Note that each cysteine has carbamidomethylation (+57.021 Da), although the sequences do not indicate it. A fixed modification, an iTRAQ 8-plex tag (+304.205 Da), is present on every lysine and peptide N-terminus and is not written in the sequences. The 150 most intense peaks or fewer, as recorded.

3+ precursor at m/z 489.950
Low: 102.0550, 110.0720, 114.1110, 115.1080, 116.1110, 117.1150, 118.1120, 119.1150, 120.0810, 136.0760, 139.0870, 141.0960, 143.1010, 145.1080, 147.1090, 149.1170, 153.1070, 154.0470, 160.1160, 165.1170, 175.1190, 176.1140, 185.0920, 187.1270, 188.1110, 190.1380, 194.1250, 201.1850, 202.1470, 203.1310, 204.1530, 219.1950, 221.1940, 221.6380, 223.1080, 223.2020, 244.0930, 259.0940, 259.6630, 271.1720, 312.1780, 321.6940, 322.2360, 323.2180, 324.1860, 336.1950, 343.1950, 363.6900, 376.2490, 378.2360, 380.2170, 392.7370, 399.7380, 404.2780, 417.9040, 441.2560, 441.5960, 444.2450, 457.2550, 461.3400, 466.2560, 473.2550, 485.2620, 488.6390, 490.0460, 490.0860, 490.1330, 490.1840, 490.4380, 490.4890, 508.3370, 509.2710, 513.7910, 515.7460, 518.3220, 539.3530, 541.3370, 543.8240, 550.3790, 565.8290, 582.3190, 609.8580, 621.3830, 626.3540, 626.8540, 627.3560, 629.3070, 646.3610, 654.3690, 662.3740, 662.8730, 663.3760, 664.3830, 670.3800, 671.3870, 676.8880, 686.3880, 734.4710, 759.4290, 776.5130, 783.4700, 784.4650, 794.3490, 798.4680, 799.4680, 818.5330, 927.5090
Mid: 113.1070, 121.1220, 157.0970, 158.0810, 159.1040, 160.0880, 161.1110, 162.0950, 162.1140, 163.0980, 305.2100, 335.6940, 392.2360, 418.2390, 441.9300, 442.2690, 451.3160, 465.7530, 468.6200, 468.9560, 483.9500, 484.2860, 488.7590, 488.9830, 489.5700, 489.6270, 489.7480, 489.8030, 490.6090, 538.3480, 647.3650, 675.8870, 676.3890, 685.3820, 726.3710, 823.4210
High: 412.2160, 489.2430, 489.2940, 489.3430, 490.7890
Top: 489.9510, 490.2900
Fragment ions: {"451.3160": "y1", "538.3480": "y2", "685.3820": "y3", "343.1950": "y3^2", "798.4680": "y4", "399.7380": "y4^2", "927.5090": "y5", "513.7910": "y6^2", "442.2690": "b1", "221.6380": "b1^2", "541.3370": "b2", "271.1720": "b2^2", "670.3800": "b3", "335.6940": "b3^2", "783.4700": "b4", "392.2360": "b4^2", "465.7530": "b5^2", "509.2710": "b6^2", "621.3830": "y3-CH4SO", "734.4710": "y4-CH4SO", "468.6200": "prec-CH4SO^3", "483.9500": "prec-H2O^3", "489.9510": "prec^3", "102.0550": "imm(E)", "110.0720": "imm(H)", "305.2100": "cleaved tag", "113.1070": "reporter ion", "114.1110": "reporter ion", "115.1080": "reporter ion", "116.1110": "reporter ion", "117.1150": "reporter ion", "118.1120": "reporter ion", "119.1150": "reporter ion", "121.1220": "reporter ion", "336.1950": "b3^2 isotope", "392.7370": "b4^2 isotope", "466.2560": "b5^2 isotope", "468.9560": "prec-CH4SO^3 isotope", "484.2860": "prec-H2O^3 isotope", "539.3530": "y2 isotope", "671.3870": "b3 isotope", "686.3880": "y3 isotope", "799.4680": "y4 isotope"}
Assignment: HVELM[+15.9949]SK (prob. 0.99)
Molecular formula: C50[13C]14H110N16[15N]2O18S; Calculated mass: 1466.8377 Da; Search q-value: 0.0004; Protein: Pre-mRNA-splicing factor Syf1/CRNKL1-like C-terminal HAT-repeats domain-containing protein (PTTT1_LOCUS23301, A0A8J9T5X8); Neutral mass: 1466.828 Da; Residues the ladder does not order: none

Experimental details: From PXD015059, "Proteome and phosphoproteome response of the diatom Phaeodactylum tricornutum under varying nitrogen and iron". Organism: Phaeodactylum tricornutum. The sample: material: cells. Proteolysis: trypsin. Measured on LTQ Orbitrap Velos.